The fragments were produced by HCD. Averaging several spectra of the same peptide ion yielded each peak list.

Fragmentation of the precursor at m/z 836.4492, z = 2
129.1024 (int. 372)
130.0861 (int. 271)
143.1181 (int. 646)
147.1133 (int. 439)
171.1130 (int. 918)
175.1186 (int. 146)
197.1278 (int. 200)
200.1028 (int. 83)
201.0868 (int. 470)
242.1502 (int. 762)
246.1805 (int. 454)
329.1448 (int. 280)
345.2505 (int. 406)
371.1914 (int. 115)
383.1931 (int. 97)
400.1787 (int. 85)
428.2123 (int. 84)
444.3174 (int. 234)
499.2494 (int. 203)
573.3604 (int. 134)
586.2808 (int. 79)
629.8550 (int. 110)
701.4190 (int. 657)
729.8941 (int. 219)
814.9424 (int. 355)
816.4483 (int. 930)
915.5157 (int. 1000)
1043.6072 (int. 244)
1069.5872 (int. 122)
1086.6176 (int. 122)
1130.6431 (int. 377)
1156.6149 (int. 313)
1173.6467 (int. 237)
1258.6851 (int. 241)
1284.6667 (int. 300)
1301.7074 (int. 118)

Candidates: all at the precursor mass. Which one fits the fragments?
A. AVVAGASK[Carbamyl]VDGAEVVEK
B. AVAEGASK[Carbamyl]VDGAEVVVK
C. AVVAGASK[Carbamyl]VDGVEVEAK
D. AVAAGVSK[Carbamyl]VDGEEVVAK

B (AVAEGASK[Carbamyl]VDGAEVVVK). Tally of matched b and y ions: 3 for A, 17 for B, 2 for C and 3 for D.

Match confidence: near certain
Annotation: y9 915.5157; y8 816.4483; b2 171.1130; b3 242.1502; y7 701.4190; a2 143.1181; internal AE 201.0868; y2 246.1805; y1 147.1133; y3 345.2505; y1-H2O 129.1024; y11-NH3 1156.6149; y13-NH3 1284.6667; internal AEGA 329.1448; y1-NH3 130.0861; y11 1173.6467; y4 444.3174; b6 499.2494; y5 573.3604; y10 1086.6176; y10-NH3 1069.5872; y13 1301.7074; b4 371.1914; b5 428.2123; b7 586.2808